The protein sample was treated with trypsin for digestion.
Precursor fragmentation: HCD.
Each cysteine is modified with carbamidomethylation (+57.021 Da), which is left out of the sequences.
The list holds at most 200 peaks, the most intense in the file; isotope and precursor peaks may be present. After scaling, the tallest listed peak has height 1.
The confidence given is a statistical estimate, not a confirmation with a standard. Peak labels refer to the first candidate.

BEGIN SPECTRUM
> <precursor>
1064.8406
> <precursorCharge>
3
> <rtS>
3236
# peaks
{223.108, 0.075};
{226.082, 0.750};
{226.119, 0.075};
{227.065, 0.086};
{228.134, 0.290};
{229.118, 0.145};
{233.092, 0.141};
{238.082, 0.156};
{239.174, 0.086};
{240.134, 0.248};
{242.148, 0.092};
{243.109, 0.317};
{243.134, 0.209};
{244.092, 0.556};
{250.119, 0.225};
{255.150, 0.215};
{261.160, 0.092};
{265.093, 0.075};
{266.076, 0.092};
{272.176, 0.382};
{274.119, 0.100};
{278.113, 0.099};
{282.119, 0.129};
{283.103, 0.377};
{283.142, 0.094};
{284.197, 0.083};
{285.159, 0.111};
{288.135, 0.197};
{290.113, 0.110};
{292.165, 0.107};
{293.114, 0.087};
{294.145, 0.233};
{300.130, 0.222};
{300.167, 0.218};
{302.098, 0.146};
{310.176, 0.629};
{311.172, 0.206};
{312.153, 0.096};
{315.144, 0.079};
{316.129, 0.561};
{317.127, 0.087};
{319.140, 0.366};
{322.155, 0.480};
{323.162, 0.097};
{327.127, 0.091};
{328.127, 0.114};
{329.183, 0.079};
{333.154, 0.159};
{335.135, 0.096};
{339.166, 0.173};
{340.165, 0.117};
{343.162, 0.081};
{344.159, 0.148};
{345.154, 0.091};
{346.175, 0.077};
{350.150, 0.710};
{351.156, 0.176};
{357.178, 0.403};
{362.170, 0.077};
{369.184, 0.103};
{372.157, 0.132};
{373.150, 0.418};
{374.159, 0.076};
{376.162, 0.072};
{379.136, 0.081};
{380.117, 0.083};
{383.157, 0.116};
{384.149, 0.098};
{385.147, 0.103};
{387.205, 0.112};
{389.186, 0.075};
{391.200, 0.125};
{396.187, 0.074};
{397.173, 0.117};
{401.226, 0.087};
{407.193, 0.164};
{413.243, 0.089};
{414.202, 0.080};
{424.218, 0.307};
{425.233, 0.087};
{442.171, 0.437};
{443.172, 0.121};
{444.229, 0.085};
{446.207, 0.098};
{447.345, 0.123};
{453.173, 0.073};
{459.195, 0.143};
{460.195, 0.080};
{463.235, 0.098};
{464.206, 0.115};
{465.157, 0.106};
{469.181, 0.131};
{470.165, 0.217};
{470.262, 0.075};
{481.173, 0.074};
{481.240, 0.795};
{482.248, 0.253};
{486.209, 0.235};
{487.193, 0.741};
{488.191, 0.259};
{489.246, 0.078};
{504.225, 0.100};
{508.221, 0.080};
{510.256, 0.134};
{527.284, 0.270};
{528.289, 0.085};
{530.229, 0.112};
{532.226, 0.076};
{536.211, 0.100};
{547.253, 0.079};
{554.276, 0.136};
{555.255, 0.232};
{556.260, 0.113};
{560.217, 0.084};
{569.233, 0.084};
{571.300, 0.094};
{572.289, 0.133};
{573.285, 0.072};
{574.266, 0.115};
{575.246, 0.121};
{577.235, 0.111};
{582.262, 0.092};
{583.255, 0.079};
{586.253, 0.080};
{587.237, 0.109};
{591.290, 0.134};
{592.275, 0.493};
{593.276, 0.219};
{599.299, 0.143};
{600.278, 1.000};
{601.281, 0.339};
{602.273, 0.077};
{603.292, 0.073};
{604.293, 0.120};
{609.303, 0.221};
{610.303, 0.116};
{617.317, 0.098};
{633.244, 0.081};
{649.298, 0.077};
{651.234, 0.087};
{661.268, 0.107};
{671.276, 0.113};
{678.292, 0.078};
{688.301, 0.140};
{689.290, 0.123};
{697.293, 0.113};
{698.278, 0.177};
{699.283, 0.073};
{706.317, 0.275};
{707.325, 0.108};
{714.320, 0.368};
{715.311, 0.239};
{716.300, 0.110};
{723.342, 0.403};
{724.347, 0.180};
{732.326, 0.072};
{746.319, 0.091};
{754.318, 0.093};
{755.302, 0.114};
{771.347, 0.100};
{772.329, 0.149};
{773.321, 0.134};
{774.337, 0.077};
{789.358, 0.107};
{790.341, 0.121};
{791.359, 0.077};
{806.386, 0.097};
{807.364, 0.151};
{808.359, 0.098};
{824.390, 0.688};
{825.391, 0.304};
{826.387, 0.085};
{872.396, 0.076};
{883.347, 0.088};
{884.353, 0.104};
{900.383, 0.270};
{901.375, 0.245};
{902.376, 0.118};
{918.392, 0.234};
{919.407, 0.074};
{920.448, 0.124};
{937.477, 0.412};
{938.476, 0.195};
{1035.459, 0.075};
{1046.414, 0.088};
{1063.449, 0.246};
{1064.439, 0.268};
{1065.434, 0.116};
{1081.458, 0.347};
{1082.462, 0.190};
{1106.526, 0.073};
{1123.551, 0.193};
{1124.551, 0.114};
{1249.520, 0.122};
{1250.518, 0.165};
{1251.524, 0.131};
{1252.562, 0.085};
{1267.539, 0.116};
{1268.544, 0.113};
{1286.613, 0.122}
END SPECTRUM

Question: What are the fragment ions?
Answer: 600.28 (b6-NH3), 481.24 (y4), 226.08 (internal EN-H2O), 487.19 (b5-NH3), 350.15 (internal YW), 824.39 (y7), 310.18 (y2), 316.13 (b3-NH3), 244.09 (internal EN), 592.28 (y5-NH3), 322.16 (internal YW-CO), 373.15 (b4-NH3), 937.48 (y8), 723.34 (y6), 357.18 (internal LEN), 714.32 (b7-H2O), 319.14 (internal FGN), 1081.46 (b10), 601.28 (b6-NH3 13C), 243.11 (internal NQ), 424.22 (y3), 825.39 (y7 13C), 228.13 (internal NI), 706.32 (y6-NH3), 900.38 (b9-H2O), 715.31 (b7-NH3), 486.21 (b5-H2O), 918.39 (b9), 250.12 (internal NY-CO), 300.13 (internal NQG), 609.30 (y5), 593.28 (y5-NH3 13C), 243.13 (internal LE), 311.17 (internal LTN-H2O), 938.48 (y8 13C), 1123.55 (y9), 1082.46 (b10 13C), 724.35 (y6 13C), 351.16 (internal YW 13C), 339.17 (internal LEN-H2O), 1250.52 (b11-NH3), 407.19 (y3-NH3), 333.15 (b3), 807.36 (y7-NH3), 772.33 (b8-NH3), 344.16 (internal TNQ), 302.10 (internal DGE), 229.12 (internal ID), 599.30 (b6-H2O), 1251.52 (b11-NH3 13C), 391.20 (internal NIY), 920.45 (y8-NH3), 1249.52 (b11-H2O), 1286.61 (y10), 1267.54 (b11), 610.30 (y5 13C), 1124.55 (y9 13C), 1268.54 (b11 13C), 707.33 (y6-NH3 13C), 789.36 (b8), 292.17 (y2-H2O), 536.21 (internal GEYW), 771.35 (b8-H2O), 504.23 (b5), 278.11 (internal NY), 463.24 (internal YWL), 323.16 (internal YW-CO 13C), 806.39 (y7-H2O), 335.14 (internal GNY), 293.11 (internal EY), 826.39 (y7 13C2), 284.20 (internal LGL), 343.16 (internal NID), 315.14 (b3-H2O), 329.18 (internal LTN), 362.17 (y6²⁺), 470.26 (internal LENI), 1106.53 (y9-NH3), 732.33 (b7), 376.16 (internal GFGN)

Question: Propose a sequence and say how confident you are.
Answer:
- QGFGNIDGEYWLGLENIYWLTNQGNYK (99%)

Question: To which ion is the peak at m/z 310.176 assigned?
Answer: That's y2 at m/z 310.176, in other words the last 2 residues (YK), charge 1+.